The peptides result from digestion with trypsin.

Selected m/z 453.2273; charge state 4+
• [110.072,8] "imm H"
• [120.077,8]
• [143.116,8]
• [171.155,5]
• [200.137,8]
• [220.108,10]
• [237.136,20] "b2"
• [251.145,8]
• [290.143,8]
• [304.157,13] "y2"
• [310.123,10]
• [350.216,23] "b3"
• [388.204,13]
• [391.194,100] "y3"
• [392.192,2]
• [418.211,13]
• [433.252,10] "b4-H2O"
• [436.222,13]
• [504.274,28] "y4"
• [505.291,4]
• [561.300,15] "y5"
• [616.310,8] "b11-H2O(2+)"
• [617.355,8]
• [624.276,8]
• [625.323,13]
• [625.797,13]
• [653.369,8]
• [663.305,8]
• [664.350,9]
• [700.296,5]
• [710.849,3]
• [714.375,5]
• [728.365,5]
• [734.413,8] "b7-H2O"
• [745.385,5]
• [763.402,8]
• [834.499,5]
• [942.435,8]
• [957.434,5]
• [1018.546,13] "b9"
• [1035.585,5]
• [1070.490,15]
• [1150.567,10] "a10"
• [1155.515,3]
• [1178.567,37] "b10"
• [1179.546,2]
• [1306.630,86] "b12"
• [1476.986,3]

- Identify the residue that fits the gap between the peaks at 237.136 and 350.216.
  The peaks are 113.080 apart, matching leucine or isoleucine (L/I) with residue mass 113.084.

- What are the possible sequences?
  VHITLSTHEC[Carbamidomethyl]AGLSER
Chance of being right: 0.99